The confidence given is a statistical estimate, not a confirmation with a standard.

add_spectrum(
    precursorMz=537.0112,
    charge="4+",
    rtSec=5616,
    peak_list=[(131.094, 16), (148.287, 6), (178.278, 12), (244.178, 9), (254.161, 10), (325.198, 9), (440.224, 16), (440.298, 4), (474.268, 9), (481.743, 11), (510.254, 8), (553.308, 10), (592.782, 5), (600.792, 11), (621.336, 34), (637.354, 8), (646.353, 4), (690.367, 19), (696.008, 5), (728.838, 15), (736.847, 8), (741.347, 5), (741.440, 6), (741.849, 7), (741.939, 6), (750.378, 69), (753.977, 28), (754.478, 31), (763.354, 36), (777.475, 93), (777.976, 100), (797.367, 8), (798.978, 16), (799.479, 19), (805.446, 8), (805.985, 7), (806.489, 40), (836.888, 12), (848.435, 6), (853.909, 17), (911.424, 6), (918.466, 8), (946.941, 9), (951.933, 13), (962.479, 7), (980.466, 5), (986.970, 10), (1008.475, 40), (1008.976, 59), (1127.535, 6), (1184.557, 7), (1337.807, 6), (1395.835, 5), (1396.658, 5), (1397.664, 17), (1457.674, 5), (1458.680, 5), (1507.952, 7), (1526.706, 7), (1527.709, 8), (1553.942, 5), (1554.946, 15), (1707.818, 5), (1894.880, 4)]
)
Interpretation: HVADLHASNGFTEEFETLK, 0.99
Modifications: none
Matched intensity: 50%
Bonds covered: 14 of 18
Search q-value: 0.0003
Species: Mus musculus
Order not shown by the fragments: H1-V2, A7-S8, T12-E13, E16-T17
Peaks accounted for:
637.354,y5
131.094,z1
244.178,z2
474.268,z4
621.336,z5
750.378,z6
980.466,z8
1127.535,z9
1184.557,z10
592.782,z10^2
728.838,z13^2
797.367,z14^2
853.909,z15^2
911.424,z16^2
946.941,z17^2
254.161,c2
325.198,c3
440.224,c4
553.308,c5
690.367,c6
848.435,c8
962.479,c9
481.743,c9^2
510.254,c10^2
1396.658,c13
763.354,c14^2
836.888,c15^2
951.933,c17^2
1008.475,c18^2
1457.674,z13+H
1707.818,z15+H
1008.976,c18^2 isotope
1458.680,z13+H isotope

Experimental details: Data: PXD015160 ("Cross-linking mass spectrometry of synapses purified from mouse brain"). The biological material was derived from Mus musculus. The digest was prepared with trypsin. Acquisition: ETD on LTQ Orbitrap.